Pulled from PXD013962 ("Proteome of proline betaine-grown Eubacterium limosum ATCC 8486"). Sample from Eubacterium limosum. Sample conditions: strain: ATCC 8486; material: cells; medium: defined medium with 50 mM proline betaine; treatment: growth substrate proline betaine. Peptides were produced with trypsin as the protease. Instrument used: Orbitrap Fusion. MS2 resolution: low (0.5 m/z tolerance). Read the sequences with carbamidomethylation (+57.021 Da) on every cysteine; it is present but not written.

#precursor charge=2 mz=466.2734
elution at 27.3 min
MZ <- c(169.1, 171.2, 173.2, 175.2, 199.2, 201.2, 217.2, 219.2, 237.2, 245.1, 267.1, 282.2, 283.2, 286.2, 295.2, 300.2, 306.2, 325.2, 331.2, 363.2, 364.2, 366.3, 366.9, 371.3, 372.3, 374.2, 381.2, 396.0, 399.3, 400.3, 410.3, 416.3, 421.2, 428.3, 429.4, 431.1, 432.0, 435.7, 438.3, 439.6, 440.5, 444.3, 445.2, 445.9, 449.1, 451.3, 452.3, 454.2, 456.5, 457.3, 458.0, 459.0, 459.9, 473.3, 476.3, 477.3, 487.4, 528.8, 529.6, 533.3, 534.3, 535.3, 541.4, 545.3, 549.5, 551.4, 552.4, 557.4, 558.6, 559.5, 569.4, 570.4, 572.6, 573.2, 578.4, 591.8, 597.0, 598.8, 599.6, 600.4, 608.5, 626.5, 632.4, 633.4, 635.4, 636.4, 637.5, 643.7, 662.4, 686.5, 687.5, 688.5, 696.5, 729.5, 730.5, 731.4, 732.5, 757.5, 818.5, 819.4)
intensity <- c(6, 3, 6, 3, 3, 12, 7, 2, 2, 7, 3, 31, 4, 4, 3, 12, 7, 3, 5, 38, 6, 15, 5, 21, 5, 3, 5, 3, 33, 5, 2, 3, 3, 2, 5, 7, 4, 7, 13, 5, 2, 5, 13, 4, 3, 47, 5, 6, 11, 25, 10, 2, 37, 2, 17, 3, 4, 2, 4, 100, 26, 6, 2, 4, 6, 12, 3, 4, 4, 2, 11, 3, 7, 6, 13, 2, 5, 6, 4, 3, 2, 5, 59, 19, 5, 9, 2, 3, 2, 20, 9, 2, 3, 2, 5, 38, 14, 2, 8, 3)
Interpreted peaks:
  175.2 y1
  306.2 y2
  363.2 y3
  476.3 y4
  533.3 y5
  632.4 y6
  731.4 y7
  366.3 y7²⁺
  818.5 y8
  201.2 b2
  300.2 b3
  399.3 b4
  569.4 b6
  626.5 b7
  757.5 b8
  282.2 b3-H2O
  438.3 b5-H2O
  551.4 b6-H2O
  608.5 b7-H2O
  173.2 a2
  371.3 a4
  457.3 precursor-H2O²⁺
  364.2 y3 M+1
  400.3 b4 M+1
  477.3 y4 M+1
  534.3 y5 M+1
  552.4 b6-H2O M+1
  570.4 b6 M+1
  633.4 y6 M+1
  732.5 y7 M+1
  819.4 y8 M+1
Call: LSVVGIGMR (confidence 0.99)
Mods: none; Chemical formula: C40H74N12O11S; Monoisotopic mass: 930.5321 Da; Precursor error: +0.2 ppm; Matched intensity: 58%; Cleavages seen: 8 of 8; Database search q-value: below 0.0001